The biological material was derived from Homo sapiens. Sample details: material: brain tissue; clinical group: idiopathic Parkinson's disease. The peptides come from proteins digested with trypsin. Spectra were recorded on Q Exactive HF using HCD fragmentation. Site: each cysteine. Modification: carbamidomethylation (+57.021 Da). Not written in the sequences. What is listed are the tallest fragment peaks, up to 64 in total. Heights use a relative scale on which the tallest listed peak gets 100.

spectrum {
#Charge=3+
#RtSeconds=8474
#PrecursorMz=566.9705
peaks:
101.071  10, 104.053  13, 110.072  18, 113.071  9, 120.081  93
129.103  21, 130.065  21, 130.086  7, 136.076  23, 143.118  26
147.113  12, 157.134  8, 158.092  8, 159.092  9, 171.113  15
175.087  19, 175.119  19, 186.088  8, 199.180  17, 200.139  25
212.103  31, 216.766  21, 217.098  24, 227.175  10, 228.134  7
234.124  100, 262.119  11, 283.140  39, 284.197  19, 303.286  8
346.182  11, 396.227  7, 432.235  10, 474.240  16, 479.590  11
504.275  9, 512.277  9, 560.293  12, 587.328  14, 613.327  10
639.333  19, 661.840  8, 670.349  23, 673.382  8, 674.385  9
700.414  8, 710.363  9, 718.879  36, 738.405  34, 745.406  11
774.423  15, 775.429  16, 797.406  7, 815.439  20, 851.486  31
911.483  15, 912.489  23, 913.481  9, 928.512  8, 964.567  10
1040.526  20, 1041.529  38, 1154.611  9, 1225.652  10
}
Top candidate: NIGAGVMQIDIIQGNR (prob. 99%)
Mods: none
Theoretical neutral mass: 1697.8883 Da
Mass error: +0.8 ppm
Explained intensity: 17%
Protein match: DmX-like protein 2 (DMXL2, Q8TDJ6)
Location: 2992-3007
Residues the ladder does not order: N1-I2, G3-V6, M7-Q8, G14-N15
Fragment matches: a2 at 200.139, y7 at 815.439, y1 at 175.119, y4 at 474.240, y8-NH3 at 911.483, y5 at 587.328, imm. M at 104.053, y3 at 346.182, b12 at 1225.652, imm. Q at 101.071, b6 at 512.277, y6 at 700.414, y8 at 928.512, y1-NH3 at 158.092, b2 at 228.134
Probable second peptide in the scan: GIILVYDITK (2+, m/z 567.84): y1 at 147.113, b2 at 171.113, b3 at 284.197, y5 at 639.333, y6 at 738.405, y7 at 851.486, y8 at 964.567